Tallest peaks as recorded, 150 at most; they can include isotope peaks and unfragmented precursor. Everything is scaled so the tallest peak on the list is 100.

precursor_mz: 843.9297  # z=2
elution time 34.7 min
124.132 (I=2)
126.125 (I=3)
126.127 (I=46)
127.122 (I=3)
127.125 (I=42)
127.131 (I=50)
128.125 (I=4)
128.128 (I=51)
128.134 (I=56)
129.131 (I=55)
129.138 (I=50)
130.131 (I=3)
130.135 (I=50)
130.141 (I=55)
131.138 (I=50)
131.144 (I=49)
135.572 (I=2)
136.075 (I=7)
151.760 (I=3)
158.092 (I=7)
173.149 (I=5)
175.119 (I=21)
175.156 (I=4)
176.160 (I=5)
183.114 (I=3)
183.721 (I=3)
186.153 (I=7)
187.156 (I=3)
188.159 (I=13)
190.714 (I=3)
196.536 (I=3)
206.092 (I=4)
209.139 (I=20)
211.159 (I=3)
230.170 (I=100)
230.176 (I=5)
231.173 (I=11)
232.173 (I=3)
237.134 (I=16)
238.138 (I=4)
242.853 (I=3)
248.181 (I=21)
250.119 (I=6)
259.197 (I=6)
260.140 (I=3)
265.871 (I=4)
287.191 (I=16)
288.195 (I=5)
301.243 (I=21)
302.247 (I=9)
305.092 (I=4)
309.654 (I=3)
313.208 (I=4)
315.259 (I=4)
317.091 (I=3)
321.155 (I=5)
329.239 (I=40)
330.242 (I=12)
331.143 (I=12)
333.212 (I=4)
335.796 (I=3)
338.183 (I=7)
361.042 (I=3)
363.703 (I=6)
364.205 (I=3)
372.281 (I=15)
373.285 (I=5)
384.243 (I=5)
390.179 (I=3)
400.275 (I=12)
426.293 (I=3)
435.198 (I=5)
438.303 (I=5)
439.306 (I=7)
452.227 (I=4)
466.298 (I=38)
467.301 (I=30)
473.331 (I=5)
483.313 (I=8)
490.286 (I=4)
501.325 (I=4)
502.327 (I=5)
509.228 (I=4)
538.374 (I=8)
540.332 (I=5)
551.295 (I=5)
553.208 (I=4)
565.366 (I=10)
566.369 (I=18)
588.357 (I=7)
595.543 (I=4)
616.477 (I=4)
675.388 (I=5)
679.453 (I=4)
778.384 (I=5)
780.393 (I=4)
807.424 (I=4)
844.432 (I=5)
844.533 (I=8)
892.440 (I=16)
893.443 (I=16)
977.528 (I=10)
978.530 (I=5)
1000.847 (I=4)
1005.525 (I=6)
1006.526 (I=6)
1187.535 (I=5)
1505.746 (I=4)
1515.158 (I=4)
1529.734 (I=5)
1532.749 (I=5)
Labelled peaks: [(230.170, "whole tag"), (128.134, "reporter"), (129.131, "reporter"), (130.141, "reporter"), (128.128, "reporter"), (130.135, "reporter"), (127.131, "reporter"), (131.138, "reporter"), (129.138, "reporter"), (131.144, "reporter"), (126.127, "reporter"), (127.125, "reporter"), (175.119, "y1"), (893.443, "b7 13C"), (892.440, "b7"), (287.191, "b1"), (372.281, "a2"), (331.143, "int. C[Carbamidomethyl]GL"), (400.275, "b2"), (231.173, "whole tag 13C"), (977.528, "a8"), (483.313, "b3-18"), (158.092, "y1-17"), (136.075, "imm. Y"), (338.183, "y2"), (588.357, "b4"), (1005.525, "b8"), (1006.526, "b8 13C"), (259.197, "a1"), (473.331, "a3"), (288.195, "b1 13C"), (551.295, "y4"), (435.198, "y3-17"), (978.530, "a8 13C"), (675.388, "b5"), (321.155, "y2-17"), (373.285, "a2 13C"), (501.325, "b3"), (128.125, "reporter"), (452.227, "y3"), (305.092, "int. SC[Carbamidomethyl]G"), (130.131, "reporter"), (126.125, "reporter"), (127.122, "reporter")]
Putative peptide: [TMT6plex]-GLTSSC[Carbamidomethyl]GLMVNYR
Confidence: near certain, 99%
Alternative assignments: -
Modifications: a TMT 6/10/11-plex tag on the N-terminus and carbamidomethylation on C6; Bonds covered: 11 of 12; Protein: Malonyl-CoA decarboxylase, mitochondrial (Mlycd, Q920F5); Position in protein: 442-454

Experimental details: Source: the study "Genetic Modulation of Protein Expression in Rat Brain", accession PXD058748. The biological source of the sample is Rattus norvegicus. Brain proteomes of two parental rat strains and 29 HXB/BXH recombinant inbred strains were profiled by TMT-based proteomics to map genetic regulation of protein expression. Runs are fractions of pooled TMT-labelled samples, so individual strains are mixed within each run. Experimental condition: material: whole brain. Digestion protease: trypsin. Instrument used: Orbitrap Fusion. Fragmentation used: HCD.